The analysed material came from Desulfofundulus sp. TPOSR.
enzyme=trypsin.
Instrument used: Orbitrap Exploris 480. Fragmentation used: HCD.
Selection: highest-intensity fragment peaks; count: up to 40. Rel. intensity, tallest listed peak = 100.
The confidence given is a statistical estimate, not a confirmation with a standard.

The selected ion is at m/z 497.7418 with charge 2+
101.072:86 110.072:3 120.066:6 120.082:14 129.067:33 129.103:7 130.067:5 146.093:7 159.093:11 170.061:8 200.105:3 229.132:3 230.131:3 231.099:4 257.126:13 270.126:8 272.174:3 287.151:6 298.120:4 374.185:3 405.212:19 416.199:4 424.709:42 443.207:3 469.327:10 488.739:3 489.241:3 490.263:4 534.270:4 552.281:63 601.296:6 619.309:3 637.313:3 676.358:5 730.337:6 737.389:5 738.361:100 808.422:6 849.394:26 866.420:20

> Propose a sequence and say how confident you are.
GAQWFRET - very high, 99%

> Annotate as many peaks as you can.
120.066 [y1]; 405.212 [y3]; 552.281 [y4]; 738.361 [y5]; 866.420 [y6]; 129.067 [b2]; 257.126 [b3]; 443.207 [b4]; 231.099 [y2-H2O]; 534.270 [y4-H2O]; 849.394 [y6-NH3]; 424.709 [y6-H2O²⁺]; 101.072 [a2]; 229.132 [a3]; 488.739 [parent-H2O²⁺]; 200.105 [int(AQ)]; 120.082 [Imm-F]; 159.093 [Imm-W]; 489.241 [parent-H2O²⁺ iso1]